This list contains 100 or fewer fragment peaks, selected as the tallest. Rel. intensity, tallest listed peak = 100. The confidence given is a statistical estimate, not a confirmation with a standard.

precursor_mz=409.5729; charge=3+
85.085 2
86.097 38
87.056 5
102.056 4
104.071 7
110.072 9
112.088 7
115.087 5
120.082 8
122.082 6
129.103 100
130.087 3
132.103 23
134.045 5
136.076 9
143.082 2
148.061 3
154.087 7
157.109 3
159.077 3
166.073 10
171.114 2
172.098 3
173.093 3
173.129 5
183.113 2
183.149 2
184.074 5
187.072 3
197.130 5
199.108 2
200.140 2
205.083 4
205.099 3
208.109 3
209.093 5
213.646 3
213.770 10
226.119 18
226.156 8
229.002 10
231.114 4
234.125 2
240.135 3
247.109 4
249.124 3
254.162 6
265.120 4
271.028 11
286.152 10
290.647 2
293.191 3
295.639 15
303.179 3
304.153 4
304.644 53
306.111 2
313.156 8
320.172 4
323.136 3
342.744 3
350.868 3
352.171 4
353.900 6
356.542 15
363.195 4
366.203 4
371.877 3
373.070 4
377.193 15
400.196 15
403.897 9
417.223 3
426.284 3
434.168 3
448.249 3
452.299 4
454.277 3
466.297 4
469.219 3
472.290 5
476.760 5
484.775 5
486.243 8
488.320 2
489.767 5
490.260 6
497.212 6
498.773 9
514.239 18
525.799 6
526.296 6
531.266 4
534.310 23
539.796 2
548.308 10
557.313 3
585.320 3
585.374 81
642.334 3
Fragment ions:
132.103 → y1 +L
488.320 → y4 +RTV
585.374 → y5 +P
293.191 → y5^2
286.152 → b2 +RE
400.196 → b3 +N
514.239 → b4 +N
642.334 → b5 +K
448.249 → b7^2 +PR
498.773 → b8^2 +T
548.308 → b9^2 +V
497.212 → b4-17
313.156 → b5-17^2
489.767 → b8-18^2
490.260 → b8-17^2
539.796 → b9-17^2
486.243 → a4
403.897 → precursor-17^3
454.277 → int PRTV
86.097 → imm. L/I
87.056 → imm. N
102.056 → imm. E
112.088 → imm. R-17
Putative peptide: RENNKPRTVL
Chance of being right: 0.99
Mass error: +6.3 ppm | Matched intensity: 34% | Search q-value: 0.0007 | Species: Homo sapiens | Precursor neutral mass: 1225.697 Da

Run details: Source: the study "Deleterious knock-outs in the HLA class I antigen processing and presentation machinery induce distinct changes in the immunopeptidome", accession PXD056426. Sample: Homo sapiens. Sample details: strain: HAP1; material: cultured cells; extract: HLA class I immunopeptides (W6/32 immunoprecipitation). Proteolytic digestion was not part of the sample preparation. The instrument in this experiment was Q Exactive HF; ions were fragmented by HCD.